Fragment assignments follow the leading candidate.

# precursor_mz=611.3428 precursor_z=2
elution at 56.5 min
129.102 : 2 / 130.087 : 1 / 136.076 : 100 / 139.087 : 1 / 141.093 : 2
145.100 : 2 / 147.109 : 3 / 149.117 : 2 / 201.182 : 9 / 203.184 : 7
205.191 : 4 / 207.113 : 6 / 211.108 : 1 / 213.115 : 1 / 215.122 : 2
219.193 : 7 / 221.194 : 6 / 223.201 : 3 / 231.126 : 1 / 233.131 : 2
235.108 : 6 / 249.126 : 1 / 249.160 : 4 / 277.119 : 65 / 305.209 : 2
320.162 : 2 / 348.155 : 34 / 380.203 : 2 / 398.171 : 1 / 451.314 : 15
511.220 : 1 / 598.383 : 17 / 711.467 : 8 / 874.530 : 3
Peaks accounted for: 136.076 imm(Y); 207.113 internal YA-CO; 235.108 internal YA; 249.126 a_2; 277.119 b_2; 305.209 whole tag; 320.162 a_3; 348.155 b_3; 398.171 internal YAY; 451.314 y_1; 511.220 b_4; 598.383 y_2; 711.467 y_3; 874.530 y_4
Interpretation: [+42.0106]-AYAYLFK[+304.2054] - 0.99
PTMs: acetylation on the N-terminus and an iTRAQ 8-plex tag on K7; Share of listed intensity explained: 81%; Bonds covered: 5 of 6; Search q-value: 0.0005; Protein match: RAB2A, member RAS onco family (RAB2A, I1W1N0); Position in protein: 2-8; Protein's organism: Capra hircus

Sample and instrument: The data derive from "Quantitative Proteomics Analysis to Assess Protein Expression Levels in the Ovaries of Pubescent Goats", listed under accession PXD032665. This sample is of Capra hircus origin. Recorded for this sample: strain: Anhui white goat; material: ovary; itraq mix: prepubertal and pubertal ovaries. Protein cleavage by trypsin. Mass spectrometer: Q Exactive HF.